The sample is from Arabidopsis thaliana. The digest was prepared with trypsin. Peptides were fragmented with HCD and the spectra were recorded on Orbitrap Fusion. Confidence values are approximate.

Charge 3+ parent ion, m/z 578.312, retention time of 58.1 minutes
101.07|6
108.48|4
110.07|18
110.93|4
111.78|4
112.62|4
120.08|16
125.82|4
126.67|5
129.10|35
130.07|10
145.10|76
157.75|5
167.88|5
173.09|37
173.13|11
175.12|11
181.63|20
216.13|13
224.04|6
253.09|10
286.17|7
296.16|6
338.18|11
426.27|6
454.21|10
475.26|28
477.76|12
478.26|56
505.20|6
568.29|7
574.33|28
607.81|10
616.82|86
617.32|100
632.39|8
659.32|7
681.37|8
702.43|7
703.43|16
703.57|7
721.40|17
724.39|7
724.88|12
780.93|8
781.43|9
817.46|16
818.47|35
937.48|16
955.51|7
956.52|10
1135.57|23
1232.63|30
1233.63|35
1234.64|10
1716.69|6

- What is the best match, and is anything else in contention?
  TALSKPPTSEFVNVSR
Chance of being right: 99%

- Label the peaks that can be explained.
  120.08,imm(F)
145.10,a2
173.09,b2
175.12,y1
216.13,internal-SK
286.17,b3
296.16,internal-PPT
475.26,y4
568.29,y10(2+)
574.33,y5
607.81,y11-18(2+)
616.82,y11(2+)
617.32,y11(2+) M+1
721.40,y6
724.39,y13(2+)
780.93,y14(2+)
781.43,y14(2+) M+1
937.48,y8
1135.57,y10
1232.63,y11
1233.63,y11 M+1

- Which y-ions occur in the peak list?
  y1, y4, y5, y6, y8, y10, y11, y13 and y14.

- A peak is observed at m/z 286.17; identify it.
  You are looking at b3 at m/z 286.17, which corresponds to the first 3 residues (TAL), charge 1+.

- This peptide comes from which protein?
  Elongation factor 1-delta 2 (At2g18110, Q9SI20), residues 40 to 55; number of other genes with the same peptide: 3.